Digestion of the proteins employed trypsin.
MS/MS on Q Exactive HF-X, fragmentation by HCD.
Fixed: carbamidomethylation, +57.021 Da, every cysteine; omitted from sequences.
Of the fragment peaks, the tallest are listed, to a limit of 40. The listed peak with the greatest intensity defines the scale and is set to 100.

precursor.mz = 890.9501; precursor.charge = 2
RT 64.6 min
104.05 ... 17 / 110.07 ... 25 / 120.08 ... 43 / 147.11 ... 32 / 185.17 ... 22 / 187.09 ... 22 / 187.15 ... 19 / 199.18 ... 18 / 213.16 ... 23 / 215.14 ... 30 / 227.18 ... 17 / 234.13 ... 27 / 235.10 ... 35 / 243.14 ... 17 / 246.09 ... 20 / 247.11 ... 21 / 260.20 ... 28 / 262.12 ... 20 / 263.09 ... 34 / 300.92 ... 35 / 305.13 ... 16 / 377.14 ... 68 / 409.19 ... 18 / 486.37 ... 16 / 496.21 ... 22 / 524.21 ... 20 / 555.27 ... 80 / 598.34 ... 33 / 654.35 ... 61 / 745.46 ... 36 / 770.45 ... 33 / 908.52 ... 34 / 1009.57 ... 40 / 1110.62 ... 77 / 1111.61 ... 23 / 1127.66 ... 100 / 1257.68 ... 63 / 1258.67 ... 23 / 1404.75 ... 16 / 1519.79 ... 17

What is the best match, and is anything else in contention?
{"MMNFFTTYGSDLLLK": "confident, 99%"}

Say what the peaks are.
immonium M	104.05
immonium F	120.08
y1	147.11
internal-LL-CO	199.18
internal-LL	227.18
internal-NF-CO	234.13
a2	235.10
internal-MN	246.09
y2	260.20
internal-NF	262.12
b2	263.09
b3	377.14
internal-NFF	409.19
y4	486.37
a4	496.21
b4	524.21
y7	745.46
y8	908.52
y9	1009.57
y10	1110.62
y11	1257.68
y12	1404.75

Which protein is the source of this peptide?
ABC transporter permease (RAK27_17095, A0AAW9JXR7, Carnobacterium maltaromaticum), residues 1 to 15.

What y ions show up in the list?
y1, y2, y4, y7, y8, y9, y10, y11 and y12.